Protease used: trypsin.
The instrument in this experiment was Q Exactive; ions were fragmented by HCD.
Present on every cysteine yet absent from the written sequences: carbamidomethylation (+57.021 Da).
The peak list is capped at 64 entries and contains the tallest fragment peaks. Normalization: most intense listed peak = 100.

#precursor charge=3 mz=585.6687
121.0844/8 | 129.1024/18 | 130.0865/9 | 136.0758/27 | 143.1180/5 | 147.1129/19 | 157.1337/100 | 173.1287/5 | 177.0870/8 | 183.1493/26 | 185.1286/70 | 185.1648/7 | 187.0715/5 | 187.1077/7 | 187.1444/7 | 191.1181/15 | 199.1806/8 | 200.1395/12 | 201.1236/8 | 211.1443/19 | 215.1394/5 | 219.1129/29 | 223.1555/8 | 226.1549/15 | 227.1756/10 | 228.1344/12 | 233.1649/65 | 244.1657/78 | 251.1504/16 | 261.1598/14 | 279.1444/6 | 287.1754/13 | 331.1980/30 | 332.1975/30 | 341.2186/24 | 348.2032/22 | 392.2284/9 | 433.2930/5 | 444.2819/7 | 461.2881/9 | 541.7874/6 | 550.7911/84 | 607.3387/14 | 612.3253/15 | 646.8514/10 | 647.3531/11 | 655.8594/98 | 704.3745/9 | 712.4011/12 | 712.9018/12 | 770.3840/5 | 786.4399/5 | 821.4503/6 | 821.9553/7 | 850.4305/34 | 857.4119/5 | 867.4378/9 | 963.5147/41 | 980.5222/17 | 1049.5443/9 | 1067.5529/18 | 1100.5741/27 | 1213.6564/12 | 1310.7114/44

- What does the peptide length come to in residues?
  It has 15 residues.

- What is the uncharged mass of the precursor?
  Evaluating 3 × (m/z − 1.00728) gives 1753.984 Da.

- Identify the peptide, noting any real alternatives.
  1. IAFIPLHLNEYLSPK - confident

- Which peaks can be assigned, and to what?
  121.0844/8 ? | 129.1024/18 y1-H2O | 130.0865/9 y1-NH3 | 136.0758/27 immonium Y | 143.1180/5 ? | 147.1129/19 y1 | 157.1337/100 a2 | 173.1287/5 internal LS-CO | 177.0870/8 ? | 183.1493/26 internal IP-CO | 185.1286/70 b2 | 185.1648/7 ? | 187.0715/5 ? | 187.1077/7 ? | 187.1444/7 ? | 191.1181/15 internal AF-CO | 199.1806/8 ? | 200.1395/12 internal LN-CO | 201.1236/8 internal LS | 211.1443/19 internal IP | 215.1394/5 ? | 219.1129/29 internal AF | 223.1555/8 internal LH-CO | 226.1549/15 y2-H2O | 227.1756/10 ? | 228.1344/12 internal LN | 233.1649/65 internal FI-CO | 244.1657/78 y2 | 251.1504/16 internal LH | 261.1598/14 internal FI | 279.1444/6 ? | 287.1754/13 ? | 331.1980/30 y3 | 332.1975/30 b3 | 341.2186/24 ? | 348.2032/22 internal PLH | 392.2284/9 ? | 433.2930/5 ? | 444.2819/7 y4 | 461.2881/9 internal IPLH | 541.7874/6 y9-H2O^2+ | 550.7911/84 y9^2+ | 607.3387/14 ? | 612.3253/15 ? | 646.8514/10 y11-H2O^2+ | 647.3531/11 b11-H2O^2+ | 655.8594/98 y11^2+ | 704.3745/9 internal PLHLNE | 712.4011/12 y12^2+ | 712.9018/12 b12^2+ | 770.3840/5 ? | 786.4399/5 ? | 821.4503/6 y14^2+ | 821.9553/7 y14^2+ M+1 | 850.4305/34 y7 | 857.4119/5 ? | 867.4378/9 ? | 963.5147/41 y8 | 980.5222/17 ? | 1049.5443/9 ? | 1067.5529/18 ? | 1100.5741/27 y9 | 1213.6564/12 y10 | 1310.7114/44 y11

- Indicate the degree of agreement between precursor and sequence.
  The calculated value is m/z 585.6662, and the resulting error is +4.3 ppm.